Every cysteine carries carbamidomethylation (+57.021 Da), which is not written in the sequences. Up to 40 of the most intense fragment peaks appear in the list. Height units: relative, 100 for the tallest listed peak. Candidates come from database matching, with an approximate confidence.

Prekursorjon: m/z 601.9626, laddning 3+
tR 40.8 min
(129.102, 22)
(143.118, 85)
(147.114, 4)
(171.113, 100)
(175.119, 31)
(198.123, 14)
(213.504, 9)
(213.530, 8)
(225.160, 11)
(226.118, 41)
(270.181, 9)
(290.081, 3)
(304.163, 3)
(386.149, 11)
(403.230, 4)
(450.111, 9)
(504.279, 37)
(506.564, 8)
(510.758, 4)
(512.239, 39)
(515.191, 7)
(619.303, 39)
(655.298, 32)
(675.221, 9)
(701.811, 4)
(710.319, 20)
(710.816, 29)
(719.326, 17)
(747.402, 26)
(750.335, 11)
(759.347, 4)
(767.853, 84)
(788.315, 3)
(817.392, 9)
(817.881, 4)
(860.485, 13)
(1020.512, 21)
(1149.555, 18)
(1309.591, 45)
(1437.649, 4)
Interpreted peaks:
- y1 +R, 175.119
- y2 +E, 304.163
- y3 +V, 403.230
- y4 +T, 504.279
- y5 +D, 619.303
- y6 +K, 747.402
- y7 +L, 860.485
- y8 +C, 1020.512
- y8++, 510.758
- y9 +E, 1149.555
- y10 +C, 1309.591
- y10++, 655.298
- y11 +Q, 1437.649
- y11++, 719.326
- y12++ +P, 767.853
- y12+++, 512.239
- y13++ +V, 817.392
- b2 +AV, 171.113
- b3 +V, 270.181
- y11-H2O++, 710.319
- y11-NH3++, 710.816
- y12-NH3++, 759.347
- a2, 143.118
- PQ-CO internal, 198.123
- PQ internal, 226.118
- CE internal, 290.081
- PQC internal, 386.149
- CEC internal, 450.111
- PQCE internal, 515.191
- PQCEC internal, 675.221
Match: AVVPQCECLKDTVER
Certainty: 99%
Modifications: only the fixed ones
Chemical formula: C74H126N22O26S2
Calculated monoisotopic mass: 1802.8655 Da
Explained intensity: 90%
Species: Dreissena polymorpha
Precursor neutral mass: 1802.866 Da
Residues the ladder does not order: A1-V2

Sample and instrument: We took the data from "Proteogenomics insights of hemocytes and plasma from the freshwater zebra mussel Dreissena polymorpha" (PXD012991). Sample: Dreissena polymorpha. Proteins were subjected to digestion with trypsin. The instrument was Q Exactive.